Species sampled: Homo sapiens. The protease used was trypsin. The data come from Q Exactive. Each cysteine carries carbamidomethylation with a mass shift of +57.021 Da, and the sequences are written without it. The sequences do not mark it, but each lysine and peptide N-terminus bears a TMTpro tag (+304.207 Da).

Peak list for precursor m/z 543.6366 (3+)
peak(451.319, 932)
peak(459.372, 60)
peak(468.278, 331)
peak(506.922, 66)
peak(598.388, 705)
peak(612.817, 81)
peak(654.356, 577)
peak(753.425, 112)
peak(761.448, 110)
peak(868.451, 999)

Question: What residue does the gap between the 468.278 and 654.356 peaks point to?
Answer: The separation is 186.078, consistent with tryptophan (W) at residue mass 186.079.

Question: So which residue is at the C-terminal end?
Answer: Lysine, K.

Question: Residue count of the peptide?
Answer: Number of residues: 7.

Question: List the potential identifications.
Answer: YWVDYFK (very high, 99%)

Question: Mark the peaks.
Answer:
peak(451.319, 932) [y1]
peak(459.372, 60) [n/a]
peak(468.278, 331) [b1]
peak(506.922, 66) [n/a]
peak(598.388, 705) [y2]
peak(612.817, 81) [n/a]
peak(654.356, 577) [b2]
peak(753.425, 112) [b3]
peak(761.448, 110) [y3]
peak(868.451, 999) [b4]

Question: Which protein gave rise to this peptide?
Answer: Neutral cholesterol ester hydrolase 1 (NCEH1, Q6PIU2), residues 251 to 257.

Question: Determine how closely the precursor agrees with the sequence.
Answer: The theoretical m/z is 543.6371, which gives an error of -1.0 ppm.

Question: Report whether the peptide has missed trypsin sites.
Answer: None present.

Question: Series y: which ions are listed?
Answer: y1, y2 and y3.